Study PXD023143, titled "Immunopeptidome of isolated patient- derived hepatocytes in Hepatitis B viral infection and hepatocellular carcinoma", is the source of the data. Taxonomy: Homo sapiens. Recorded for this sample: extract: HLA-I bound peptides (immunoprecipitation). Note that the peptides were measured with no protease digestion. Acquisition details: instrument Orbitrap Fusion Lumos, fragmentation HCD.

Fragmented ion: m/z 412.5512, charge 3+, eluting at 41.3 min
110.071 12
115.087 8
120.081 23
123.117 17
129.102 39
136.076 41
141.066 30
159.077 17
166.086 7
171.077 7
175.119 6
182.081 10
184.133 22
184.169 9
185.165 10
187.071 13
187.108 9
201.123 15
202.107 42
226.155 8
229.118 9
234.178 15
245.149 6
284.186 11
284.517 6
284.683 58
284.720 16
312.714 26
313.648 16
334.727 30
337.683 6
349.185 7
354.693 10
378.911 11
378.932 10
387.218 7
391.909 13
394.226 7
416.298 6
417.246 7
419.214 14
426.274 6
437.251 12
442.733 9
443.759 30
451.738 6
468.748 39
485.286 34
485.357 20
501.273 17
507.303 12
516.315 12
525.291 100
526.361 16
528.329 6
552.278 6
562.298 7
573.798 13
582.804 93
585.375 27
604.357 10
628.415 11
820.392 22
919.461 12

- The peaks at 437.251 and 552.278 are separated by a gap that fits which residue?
  The difference is 115.027, which corresponds to aspartate (D), residue mass 115.027.

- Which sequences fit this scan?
  1) ADLVERDRVY (99%)

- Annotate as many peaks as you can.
  182.081  y1+
437.251  y3+
552.278  y4+
354.693  y5++
419.214  y6++
468.748  y7++
525.291  y8++
582.804  y9++
187.071  b2+
820.392  y6-NH3+
919.461  y7-NH3+
573.798  y9-H2O++
159.077  a2+
136.076  imm Y